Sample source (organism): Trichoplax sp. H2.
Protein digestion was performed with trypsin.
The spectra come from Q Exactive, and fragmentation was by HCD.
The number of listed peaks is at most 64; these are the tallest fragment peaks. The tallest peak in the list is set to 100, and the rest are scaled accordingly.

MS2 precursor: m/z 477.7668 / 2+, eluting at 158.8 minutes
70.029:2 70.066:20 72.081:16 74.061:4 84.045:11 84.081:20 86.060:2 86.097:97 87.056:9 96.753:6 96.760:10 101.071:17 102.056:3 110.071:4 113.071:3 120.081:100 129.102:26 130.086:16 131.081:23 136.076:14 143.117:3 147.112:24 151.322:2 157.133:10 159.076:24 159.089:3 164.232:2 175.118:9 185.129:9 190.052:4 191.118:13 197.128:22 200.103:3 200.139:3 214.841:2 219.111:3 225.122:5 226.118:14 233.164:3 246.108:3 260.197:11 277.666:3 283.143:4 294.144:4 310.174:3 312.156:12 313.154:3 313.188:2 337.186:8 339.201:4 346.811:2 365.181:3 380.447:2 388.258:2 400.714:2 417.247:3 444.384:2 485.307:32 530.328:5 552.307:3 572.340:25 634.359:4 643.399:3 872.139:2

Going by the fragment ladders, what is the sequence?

Given a precursor m/z of 477.7668 and a charge of 2+, the neutral mass equals 953.519 Da.

y ladder (C-terminus first), start = water + proton (19.018):
y1 147.112: +128.094 = K
y2 260.197: +113.085 = L/I
y3 388.258: +128.061 = Q
y4 485.307: +97.049 = P
y5 572.340: +87.033 = S
Remainder from the last y ion to MH+: 382.19 = a stretch of undetermined residues

The b ladder begins at 1.007 (a proton) and is read from the N-terminus:
b(n) 225.122: +224.115 = a stretch of undetermined residues
b(n) 312.156: +87.034 = S

The complement of y 572.340 lies 71.04 from b 312.156: A

The steps fix [224.115 Da]SASPQLK, where a mass stands for residues that they leave open. Each L may be isoleucine.

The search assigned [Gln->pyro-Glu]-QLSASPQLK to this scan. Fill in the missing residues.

[Gln->pyro-Glu]-QL accounts for the 224.115 gap (calc. 224.116).
Whole peptide: calculated 953.518 Da, measured 953.519.

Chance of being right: 99%
Peaks accounted for: 147.112 (y1+), 260.197 (y2+), 388.258 (y3+), 485.307 (y4+), 572.340 (y5+), 225.122 (b2+), 312.156 (b3+), 129.102 (y1-H2O+), 130.086 (y1-NH3+), 277.666 (y5-H2O++), 313.188 (y6-H2O++), 294.144 (b3-H2O+), 365.181 (b4-H2O+), 84.045 (a1+), 197.128 (a2+), 131.081 (SA-CO internal), 159.076 (SA internal), 226.118 (PQ internal), 246.108 (SAS internal), 339.201 (PQL internal), 70.066 (immonium P), 84.081 (immonium K-NH3), 86.097 (immonium L/I), 101.071 (immonium Q)